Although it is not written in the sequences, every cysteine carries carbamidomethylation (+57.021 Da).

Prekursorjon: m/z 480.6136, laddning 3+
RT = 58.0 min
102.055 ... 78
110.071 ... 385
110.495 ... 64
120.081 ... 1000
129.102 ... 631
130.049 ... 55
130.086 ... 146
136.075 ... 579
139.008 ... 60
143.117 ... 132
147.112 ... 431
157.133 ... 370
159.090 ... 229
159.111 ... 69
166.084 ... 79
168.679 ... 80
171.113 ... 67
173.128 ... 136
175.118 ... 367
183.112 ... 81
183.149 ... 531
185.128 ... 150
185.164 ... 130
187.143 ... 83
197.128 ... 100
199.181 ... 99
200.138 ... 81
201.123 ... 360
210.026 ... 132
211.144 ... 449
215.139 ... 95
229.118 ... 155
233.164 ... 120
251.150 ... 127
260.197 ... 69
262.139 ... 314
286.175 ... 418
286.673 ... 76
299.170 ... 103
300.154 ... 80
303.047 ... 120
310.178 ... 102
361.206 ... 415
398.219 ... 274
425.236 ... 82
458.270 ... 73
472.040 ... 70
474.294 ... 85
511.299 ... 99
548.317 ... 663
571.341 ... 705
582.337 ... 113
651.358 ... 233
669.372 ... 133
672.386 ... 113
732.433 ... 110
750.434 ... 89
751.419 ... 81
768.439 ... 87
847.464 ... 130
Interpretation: FIHLASVTPIVDK, 99%
Modifications: none; Calculated monoisotopic mass: 1438.8184 Da; Error: +0.4 ppm; Explained intensity: 65%; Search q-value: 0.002; Precursor neutral mass: 1438.819 Da; Termini: one end was not made by the enzyme
Identified fragments:
102.055 ... 78 [none]
110.071 ... 385 [imm(H)]
110.495 ... 64 [none]
120.081 ... 1000 [imm(F)]
129.102 ... 631 [y1-18]
130.049 ... 55 [none]
130.086 ... 146 [y1-17]
136.075 ... 579 [none]
139.008 ... 60 [none]
143.117 ... 132 [none]
147.112 ... 431 [y1]
157.133 ... 370 [LA-28 internal]
159.090 ... 229 [none]
159.111 ... 69 [none]
166.084 ... 79 [none]
168.679 ... 80 [none]
171.113 ... 67 [none]
173.128 ... 136 [VT-28 internal]
175.118 ... 367 [none]
183.112 ... 81 [VT-18 internal]
183.149 ... 531 [PI-28 internal]
185.128 ... 150 [LA internal]
185.164 ... 130 [none]
187.143 ... 83 [none]
197.128 ... 100 [none]
199.181 ... 99 [none]
200.138 ... 81 [none]
201.123 ... 360 [VT internal]
210.026 ... 132 [none]
211.144 ... 449 [PI internal]
215.139 ... 95 [none]
229.118 ... 155 [none]
233.164 ... 120 [a2]
251.150 ... 127 [IH internal]
260.197 ... 69 [none]
262.139 ... 314 [y2]
286.175 ... 418 [y5^2+]
286.673 ... 76 [none]
299.170 ... 103 [none]
300.154 ... 80 [none]
303.047 ... 120 [none]
310.178 ... 102 [none]
361.206 ... 415 [y3]
398.219 ... 274 [b3]
425.236 ... 82 [PIVD internal]
458.270 ... 73 [none]
472.040 ... 70 [none]
474.294 ... 85 [y4]
511.299 ... 99 [b4]
548.317 ... 663 [none]
571.341 ... 705 [y5]
582.337 ... 113 [b5]
651.358 ... 233 [b6-18]
669.372 ... 133 [b6]
672.386 ... 113 [y6]
732.433 ... 110 [none]
750.434 ... 89 [b7-18]
751.419 ... 81 [none]
768.439 ... 87 [b7]
847.464 ... 130 [none]

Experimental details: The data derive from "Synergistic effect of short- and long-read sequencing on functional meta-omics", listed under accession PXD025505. The study compares short-read, long-read and hybrid metagenomic assemblies for gene and protein prediction. For one human fecal sample from a healthy volunteer, metatranscriptomic and metaproteomic data were used to check the metagenome-based protein predictions. The single metaproteomic run is searched against the predicted protein databases. The sample: organism: human gut metagenome; material: feces; clinical group: healthy; extract: protein fraction from sequential DNA/RNA/protein extraction, in-gel tryptic digest. Digestion enzyme: trypsin. Acquisition was done on Q Exactive HF.